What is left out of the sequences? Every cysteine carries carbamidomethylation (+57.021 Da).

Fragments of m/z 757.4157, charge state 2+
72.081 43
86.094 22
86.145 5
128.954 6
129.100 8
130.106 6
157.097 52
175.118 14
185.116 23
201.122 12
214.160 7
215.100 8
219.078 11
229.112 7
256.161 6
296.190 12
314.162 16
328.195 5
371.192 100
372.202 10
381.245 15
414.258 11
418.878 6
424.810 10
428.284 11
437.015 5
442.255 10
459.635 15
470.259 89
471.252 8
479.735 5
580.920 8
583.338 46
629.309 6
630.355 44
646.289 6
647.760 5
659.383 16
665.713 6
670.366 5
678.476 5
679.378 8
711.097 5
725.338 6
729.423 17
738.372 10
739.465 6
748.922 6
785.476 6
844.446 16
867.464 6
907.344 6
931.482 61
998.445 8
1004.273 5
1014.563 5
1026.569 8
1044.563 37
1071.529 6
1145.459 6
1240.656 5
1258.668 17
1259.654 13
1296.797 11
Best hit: (+43.01)-LVDVISDVNDLIR
Probability: 0.90
Mods: carbamylation on the N-terminus; Molecular formula: C65H112N18O23; Mass error: +1.4 ppm; Share of listed intensity explained: 62%; Bonds covered: 9 of 12; From protein: Elongation factor 2 (tef2, I3R1H0); Protein's organism: Haloferax mediterranei; Precursor neutral mass: 1512.817 Da; Residues whose order the peaks leave open: N9-I12
Annotation:
72.081 43 V immonium
86.094 22 L/I immonium
86.145 5 ?
128.954 6 ?
129.100 8 ?
130.106 6 ?
157.097 52 b1
175.118 14 y1
185.116 23 ?
201.122 12 int IS
214.160 7 ?
215.100 8 int VD
219.078 11 ?
229.112 7 ?
256.161 6 b2
296.190 12 ?
314.162 16 ?
328.195 5 ?
371.192 100 b3
372.202 10 ?
381.245 15 ?
414.258 11 ?
418.878 6 ?
424.810 10 ?
428.284 11 ?
437.015 5 ?
442.255 10 ?
459.635 15 ?
470.259 89 b4
471.252 8 ?
479.735 5 ?
580.920 8 ?
583.338 46 b5
629.309 6 ?
630.355 44 y5
646.289 6 ?
647.760 5 ?
659.383 16 ?
665.713 6 ?
670.366 5 b6
678.476 5 ?
679.378 8 y12 2+
711.097 5 ?
725.338 6 ?
729.423 17 y6
738.372 10 ?
739.465 6 ?
748.922 6 ?
785.476 6 ?
844.446 16 y7
867.464 6 ?
907.344 6 ?
931.482 61 y8
998.445 8 ?
1004.273 5 ?
1014.563 5 ?
1026.569 8 y9-H2O
1044.563 37 y9
1071.529 6 ?
1145.459 6 ?
1240.656 5 y11-H2O
1258.668 17 y11
1259.654 13 ?
1296.797 11 ?

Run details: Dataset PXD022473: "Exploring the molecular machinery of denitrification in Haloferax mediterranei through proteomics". Sample species: Haloferax mediterranei ATCC 33500. Conditions of this sample: strain: R-4 (ATCC 33500); material: membrane fraction (detergent micelles); genotype: wild type; treatment: anaerobic with 50 mM nitrate (denitrifying); time: 6 days anaerobic incubation; medium: 20% salt water with 0.5% yeast extract; extract: Triton X-100 solubilised membrane proteins; method: reversed-phase peptide LC, positive ESI QTOF, Auto MS/MS. The protease used was trypsin. MS/MS fragmentation: CID.